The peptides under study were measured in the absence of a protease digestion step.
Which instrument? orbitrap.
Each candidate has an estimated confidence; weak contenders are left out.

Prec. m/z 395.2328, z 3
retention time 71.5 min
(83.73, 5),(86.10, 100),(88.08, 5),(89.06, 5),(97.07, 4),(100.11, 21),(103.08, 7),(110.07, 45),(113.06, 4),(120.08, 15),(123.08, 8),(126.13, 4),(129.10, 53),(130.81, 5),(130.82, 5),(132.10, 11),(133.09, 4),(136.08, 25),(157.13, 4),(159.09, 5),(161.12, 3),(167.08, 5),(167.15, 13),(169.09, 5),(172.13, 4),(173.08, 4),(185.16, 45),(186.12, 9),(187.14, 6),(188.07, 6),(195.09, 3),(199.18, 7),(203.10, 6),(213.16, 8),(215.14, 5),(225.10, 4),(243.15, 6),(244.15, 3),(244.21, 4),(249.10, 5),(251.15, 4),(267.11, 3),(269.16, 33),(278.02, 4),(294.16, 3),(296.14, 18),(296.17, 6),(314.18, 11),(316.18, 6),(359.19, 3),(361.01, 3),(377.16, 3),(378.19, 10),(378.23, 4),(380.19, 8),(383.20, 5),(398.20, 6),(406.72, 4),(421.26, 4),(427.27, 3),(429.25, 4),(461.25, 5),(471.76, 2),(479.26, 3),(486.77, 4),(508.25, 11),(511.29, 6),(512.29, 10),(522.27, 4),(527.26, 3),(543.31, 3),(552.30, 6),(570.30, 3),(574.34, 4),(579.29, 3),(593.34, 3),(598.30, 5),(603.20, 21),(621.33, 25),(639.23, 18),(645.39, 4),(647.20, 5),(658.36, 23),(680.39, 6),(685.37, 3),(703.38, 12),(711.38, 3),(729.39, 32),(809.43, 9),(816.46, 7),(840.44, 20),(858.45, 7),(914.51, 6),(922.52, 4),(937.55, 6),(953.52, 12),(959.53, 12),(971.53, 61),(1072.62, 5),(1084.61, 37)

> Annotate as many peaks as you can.
132.10,y1
269.16,y2
398.20,y3
511.29,y4
658.36,y5
729.39,y6
429.25,y7^2
914.51,y8
971.53,y9
1084.61,y10
213.16,b2
251.15,y2-H2O
380.19,y3-H2O
711.38,y6-H2O
953.52,y9-H2O
185.16,a2
186.12,internal-GK
243.15,internal-GGK
249.10,internal-EH-H2O
267.11,internal-EH
314.18,internal-GGKA
527.26,internal-FLEH
86.10,L/I immonium
110.07,H immonium
120.08,F immonium

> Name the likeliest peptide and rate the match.
  VLGGKAFLEHL (prob. 0.99)

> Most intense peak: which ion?
m/z 86.10 = L/I immonium; the immonium ion of leucine or isoleucine.

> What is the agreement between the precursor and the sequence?
Since the calculated m/z is 395.2326, the error works out to +0.4 ppm.

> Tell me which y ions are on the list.
y1, y2, y3, y4, y5, y6, y7, y8, y9 and y10.